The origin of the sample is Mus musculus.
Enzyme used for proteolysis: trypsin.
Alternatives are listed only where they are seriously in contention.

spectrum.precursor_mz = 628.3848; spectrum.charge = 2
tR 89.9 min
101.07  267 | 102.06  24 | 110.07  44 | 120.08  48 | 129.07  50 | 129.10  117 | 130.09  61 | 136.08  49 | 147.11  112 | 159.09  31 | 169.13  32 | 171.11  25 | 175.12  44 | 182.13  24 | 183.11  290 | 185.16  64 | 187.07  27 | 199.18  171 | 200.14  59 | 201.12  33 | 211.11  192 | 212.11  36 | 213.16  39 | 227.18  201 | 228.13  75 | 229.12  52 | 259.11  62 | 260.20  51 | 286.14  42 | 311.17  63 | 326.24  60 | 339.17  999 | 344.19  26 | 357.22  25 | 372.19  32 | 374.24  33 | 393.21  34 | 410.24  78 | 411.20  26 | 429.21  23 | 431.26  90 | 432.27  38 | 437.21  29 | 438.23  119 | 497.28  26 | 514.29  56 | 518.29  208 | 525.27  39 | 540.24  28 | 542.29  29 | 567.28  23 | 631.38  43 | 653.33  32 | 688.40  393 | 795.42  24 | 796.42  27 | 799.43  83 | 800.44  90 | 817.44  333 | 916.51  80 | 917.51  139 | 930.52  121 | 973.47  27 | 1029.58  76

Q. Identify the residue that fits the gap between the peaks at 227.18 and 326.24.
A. The gap equals 99.06 and corresponds to valine (V), which has a residue mass of 99.07.

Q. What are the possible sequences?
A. LLVLEGQAATLK (99%)

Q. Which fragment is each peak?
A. 688.40 is y7, 817.44 is y8, 101.07 is immonium Q, 227.18 is b2, 199.18 is a2, 930.52 is y9, 129.10 is y1-18, 147.11 is y1, 799.43 is y8-18, 1029.58 is y10, 130.09 is y1-17, 326.24 is b3, 260.20 is y2, 631.38 is y6, 372.19 is internal-QAAT, 357.22 is internal-AATL, 102.06 is immonium E

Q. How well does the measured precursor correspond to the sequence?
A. The m/z calculates to 628.3846, so the error is +0.2 ppm.

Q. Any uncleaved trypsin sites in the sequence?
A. Count: 0.

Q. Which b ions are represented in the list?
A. b2 and b3.